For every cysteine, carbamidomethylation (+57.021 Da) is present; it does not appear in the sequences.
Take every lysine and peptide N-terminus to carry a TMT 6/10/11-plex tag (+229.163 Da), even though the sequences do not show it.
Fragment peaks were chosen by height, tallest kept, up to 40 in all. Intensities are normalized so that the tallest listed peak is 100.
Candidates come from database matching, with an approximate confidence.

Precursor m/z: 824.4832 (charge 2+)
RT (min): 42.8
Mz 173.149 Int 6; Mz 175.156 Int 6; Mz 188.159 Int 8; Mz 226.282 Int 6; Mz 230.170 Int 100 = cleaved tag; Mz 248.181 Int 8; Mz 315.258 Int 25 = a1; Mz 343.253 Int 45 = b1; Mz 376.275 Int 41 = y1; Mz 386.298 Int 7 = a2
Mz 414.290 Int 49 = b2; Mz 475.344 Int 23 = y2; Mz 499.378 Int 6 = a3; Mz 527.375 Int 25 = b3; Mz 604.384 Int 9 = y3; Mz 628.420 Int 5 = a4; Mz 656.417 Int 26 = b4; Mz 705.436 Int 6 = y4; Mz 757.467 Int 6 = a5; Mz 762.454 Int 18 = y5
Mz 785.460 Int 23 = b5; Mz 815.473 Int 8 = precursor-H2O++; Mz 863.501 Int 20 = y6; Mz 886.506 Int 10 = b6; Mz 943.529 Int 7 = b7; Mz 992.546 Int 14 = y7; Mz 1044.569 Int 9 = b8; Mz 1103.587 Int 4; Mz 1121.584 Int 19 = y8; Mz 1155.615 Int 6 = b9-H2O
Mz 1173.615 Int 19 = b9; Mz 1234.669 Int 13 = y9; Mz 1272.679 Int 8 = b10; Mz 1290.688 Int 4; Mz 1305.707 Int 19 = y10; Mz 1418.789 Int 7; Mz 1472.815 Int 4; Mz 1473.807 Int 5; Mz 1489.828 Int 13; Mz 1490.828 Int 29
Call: LALEETGTEVK
Match probability: 99%
Modified residues: only the fixed ones
Intensity explained: 85%
Cleavages seen: 10 of 10
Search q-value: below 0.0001
Protein: Neurochondrin (NCDN, Q9UBB6)
Organism: Homo sapiens
Precursor neutral mass: 1646.952 Da
Order not fixed by the main ion series: none

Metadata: Taxonomy: Homo sapiens. Proteins were digested with trypsin. The fragmentation method was HCD, and the measurements were made on Orbitrap Fusion.